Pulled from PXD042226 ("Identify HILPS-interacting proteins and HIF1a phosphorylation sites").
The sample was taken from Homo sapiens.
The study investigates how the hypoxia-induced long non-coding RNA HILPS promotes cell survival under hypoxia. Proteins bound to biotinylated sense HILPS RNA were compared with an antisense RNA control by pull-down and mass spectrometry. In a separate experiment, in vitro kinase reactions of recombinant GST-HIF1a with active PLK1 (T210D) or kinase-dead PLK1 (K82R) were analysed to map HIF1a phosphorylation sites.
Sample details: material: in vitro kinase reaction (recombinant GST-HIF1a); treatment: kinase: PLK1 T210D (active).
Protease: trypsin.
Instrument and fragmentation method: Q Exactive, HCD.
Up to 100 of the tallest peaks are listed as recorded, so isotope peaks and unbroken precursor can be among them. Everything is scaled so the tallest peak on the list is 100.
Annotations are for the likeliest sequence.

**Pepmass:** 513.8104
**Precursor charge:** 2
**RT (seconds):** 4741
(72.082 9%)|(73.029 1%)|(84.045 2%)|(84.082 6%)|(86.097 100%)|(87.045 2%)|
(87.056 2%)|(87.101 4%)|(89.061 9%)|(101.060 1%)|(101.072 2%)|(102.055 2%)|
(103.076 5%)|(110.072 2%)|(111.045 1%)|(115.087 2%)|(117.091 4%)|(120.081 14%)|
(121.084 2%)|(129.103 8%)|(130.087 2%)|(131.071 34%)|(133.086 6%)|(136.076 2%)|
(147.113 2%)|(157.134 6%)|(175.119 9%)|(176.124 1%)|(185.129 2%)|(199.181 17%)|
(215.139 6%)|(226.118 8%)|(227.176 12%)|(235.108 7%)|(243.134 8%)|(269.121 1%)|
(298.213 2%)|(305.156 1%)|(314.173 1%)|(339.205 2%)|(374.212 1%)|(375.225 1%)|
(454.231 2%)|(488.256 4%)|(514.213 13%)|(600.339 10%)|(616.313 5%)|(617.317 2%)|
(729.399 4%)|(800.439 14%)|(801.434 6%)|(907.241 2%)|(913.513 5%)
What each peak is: y1 (175.119), y3 (374.212), y4 (488.256), y5 (616.313), y6 (729.399), y7 (800.439), y8 (913.513), b2 (227.176), b3 (298.213), a2 (199.181), internal LA-CO (157.134), internal LA (185.129), Q-NH3 immonium (84.045), L/I immonium (86.097), N immonium (87.056), Q immonium (101.072), L/I immonium 13C (87.101), y1 13C (176.124), y5 13C (617.317)
Interpretation: ILALQNAQR - 99%
Modified residues: none; Elemental formula: C44H79N15O13; Mass error: +7.9 ppm; Matched intensity: 52%; Bonds covered: 7 of 8; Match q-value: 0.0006; Protein match: Hypoxia-inducible factor 1-alpha (HIF1A, Q16665); Species: Homo sapiens